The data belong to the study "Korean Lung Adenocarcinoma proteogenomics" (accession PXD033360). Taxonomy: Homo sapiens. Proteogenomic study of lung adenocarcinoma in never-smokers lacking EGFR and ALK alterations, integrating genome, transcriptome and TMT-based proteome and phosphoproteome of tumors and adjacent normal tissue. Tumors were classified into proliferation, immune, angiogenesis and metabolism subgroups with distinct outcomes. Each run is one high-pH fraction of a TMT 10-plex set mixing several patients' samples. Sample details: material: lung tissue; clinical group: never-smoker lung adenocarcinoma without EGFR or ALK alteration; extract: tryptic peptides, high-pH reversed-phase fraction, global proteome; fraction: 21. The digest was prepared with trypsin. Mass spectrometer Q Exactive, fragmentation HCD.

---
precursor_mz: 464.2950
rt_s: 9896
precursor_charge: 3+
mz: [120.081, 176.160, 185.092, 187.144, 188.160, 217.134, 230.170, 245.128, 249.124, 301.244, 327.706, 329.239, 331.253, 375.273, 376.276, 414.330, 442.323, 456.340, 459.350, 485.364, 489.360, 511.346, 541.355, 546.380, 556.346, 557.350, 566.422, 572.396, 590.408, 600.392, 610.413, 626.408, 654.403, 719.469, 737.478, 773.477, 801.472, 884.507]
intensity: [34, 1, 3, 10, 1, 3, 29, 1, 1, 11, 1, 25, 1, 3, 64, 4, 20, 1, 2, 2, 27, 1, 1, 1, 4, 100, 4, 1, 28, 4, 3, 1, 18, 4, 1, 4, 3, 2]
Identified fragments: 557.350 is b3 | 376.276 is y1 | 120.081 is immonium F | 230.170 is whole tag | 590.408 is y3 | 489.360 is y2 | 329.239 is b1 | 442.323 is b2 | 654.403 is b4 | 301.244 is a1 | 414.330 is a2 | 719.469 is y4-H2O | 773.477 is a5 | 217.134 is int. PF-CO | 801.472 is b5 | 884.507 is b6-H2O | 572.396 is y3-H2O | 249.124 is int. FT | 626.408 is a4 | 245.128 is int. PF | 737.478 is y4
Hits:
- (tmt)-VLDPFTIK(tmt) 90%
Modified residues: a TMT 6/10/11-plex tag on the N-terminus and a TMT 6/10/11-plex tag on K8
Error: -0.4 ppm
Matched intensity: 89%
Bonds covered: 7 of 7